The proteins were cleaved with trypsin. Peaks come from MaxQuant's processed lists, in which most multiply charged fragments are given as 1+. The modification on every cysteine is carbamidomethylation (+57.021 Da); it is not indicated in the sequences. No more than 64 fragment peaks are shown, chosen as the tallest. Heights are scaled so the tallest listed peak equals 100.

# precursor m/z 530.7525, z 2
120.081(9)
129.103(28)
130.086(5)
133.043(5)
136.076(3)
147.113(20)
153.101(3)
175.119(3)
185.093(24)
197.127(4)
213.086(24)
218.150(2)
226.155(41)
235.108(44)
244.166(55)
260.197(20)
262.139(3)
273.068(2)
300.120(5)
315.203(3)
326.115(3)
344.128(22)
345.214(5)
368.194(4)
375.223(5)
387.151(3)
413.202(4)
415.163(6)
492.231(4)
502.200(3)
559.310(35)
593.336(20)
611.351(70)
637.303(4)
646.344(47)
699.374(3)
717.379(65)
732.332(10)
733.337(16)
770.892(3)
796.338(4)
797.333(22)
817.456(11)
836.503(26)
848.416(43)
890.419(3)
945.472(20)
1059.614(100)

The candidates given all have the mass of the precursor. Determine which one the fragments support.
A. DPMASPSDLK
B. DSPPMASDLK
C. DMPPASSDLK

A; DPMASPSDLK. For the b and y ions, the match counts are 12 for A, 5 for B and 6 for C.

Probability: 0.99
Annotation: y_1-H2O 129.10; y_1-NH3 130.09; y_1 147.11; a_2 185.09; b_2 213.09; y_2 260.20; int(PSD) 300.12; b_3-H2O 326.12; b_3 344.13; y_3 375.22; int(SPSD) 387.15; int(PSDL) 413.20; b_4 415.16; b_5 502.20; y_5 559.31; y_6 646.34; y_7-H2O 699.37; y_7 717.38; y_8 848.42; y_9 945.47